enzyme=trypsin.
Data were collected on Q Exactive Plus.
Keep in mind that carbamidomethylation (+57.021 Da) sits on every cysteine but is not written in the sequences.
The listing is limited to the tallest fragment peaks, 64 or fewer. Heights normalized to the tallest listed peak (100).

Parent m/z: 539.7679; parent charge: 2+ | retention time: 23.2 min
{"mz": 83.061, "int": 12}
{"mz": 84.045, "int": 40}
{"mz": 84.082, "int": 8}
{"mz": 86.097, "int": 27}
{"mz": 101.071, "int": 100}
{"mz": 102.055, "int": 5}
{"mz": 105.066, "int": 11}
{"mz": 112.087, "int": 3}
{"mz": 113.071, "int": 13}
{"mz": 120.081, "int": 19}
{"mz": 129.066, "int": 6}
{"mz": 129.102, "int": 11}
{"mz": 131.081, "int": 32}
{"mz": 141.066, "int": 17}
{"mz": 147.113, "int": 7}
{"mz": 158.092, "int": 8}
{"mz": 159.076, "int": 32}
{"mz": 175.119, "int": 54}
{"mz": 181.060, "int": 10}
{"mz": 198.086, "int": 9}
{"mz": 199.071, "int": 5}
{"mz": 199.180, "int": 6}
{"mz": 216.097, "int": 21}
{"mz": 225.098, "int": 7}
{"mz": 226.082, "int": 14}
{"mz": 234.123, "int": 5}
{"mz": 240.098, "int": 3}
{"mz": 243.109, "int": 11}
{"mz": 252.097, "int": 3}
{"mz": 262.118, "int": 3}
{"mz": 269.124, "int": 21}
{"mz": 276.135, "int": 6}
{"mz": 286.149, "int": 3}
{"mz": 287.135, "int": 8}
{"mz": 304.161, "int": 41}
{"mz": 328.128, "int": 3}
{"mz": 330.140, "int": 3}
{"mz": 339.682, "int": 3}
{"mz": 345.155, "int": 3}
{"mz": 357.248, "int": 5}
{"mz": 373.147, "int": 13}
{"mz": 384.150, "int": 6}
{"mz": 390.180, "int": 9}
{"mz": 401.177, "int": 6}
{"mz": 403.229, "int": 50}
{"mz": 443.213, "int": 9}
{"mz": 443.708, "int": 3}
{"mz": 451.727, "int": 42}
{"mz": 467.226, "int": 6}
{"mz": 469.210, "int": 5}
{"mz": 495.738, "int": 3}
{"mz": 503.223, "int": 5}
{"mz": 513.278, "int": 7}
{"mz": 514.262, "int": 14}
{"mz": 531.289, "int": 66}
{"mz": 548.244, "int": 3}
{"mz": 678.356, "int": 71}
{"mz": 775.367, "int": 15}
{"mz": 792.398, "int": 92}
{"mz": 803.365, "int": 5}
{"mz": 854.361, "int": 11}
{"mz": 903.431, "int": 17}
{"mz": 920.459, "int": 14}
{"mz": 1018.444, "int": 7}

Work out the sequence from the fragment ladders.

Precursor m/z 539.7679 at 2+ works out to 1077.521 Da neutral mass.

y ladder from the C-terminus, baseline water + proton = 19.018:
y1 175.119: +156.101 = R
y2 304.161: +129.042 = E
y3 403.229: +99.068 = V
y4 531.289: +128.060 = Q
y5 678.356: +147.067 = F
y6 792.398: +114.042 = N
y7 920.459: +128.061 = Q
The gap from the last y ion to the whole peptide (MH+) is 158.07, which corresponds to a gap that fits A + S, or G + T (order open)

b ions, from the N-terminus, starting at a proton (1.007):
b2 159.076: +158.069 = a gap that fits A + S, or G + T (order open)
b3 287.135: +128.059 = Q
b4 401.177: +114.042 = N
b5 548.244: +147.067 = F
b7 775.367: +227.123 = a gap that fits A + R, or L/I + N, or Q + V (order open)
From: last b ion; to: whole peptide (MH+ - H2O); difference: 285.15 = a gap that fits E + R, or V + W (order open)

Partial sequence: {158.069}QNFQVER.

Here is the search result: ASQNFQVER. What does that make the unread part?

AS accounts for the 158.069 gap (calc. 158.069).
The peptide's calculated mass is 1077.520 Da.

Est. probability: 99%
Identified fragments:
101.071  Q immonium
792.398  y6
678.356  y5
531.289  y4
175.119  y1
403.229  y3
451.727  y7-H2O^2
304.161  y2
84.045  E-H2O immonium
159.076  b2
131.081  a2
216.097  int SQ
269.124  b3-H2O
120.081  F immonium
903.431  y7-NH3
141.066  b2-H2O
775.367  b7
920.459  y7
514.262  y4-NH3
243.109  int QN
198.086  int SQ-H2O
390.180  int QNF
158.092  y1-NH3
287.135  b3
513.278  y4-H2O
384.150  b4-NH3
276.135  int FQ
401.177  b4
102.055  E immonium
234.123  int NF-CO
112.087  R-NH3 immonium
286.149  y2-H2O
548.244  b5
495.738  y8-NH3^2
262.118  int NF
330.140  int SQN
339.682  y5^2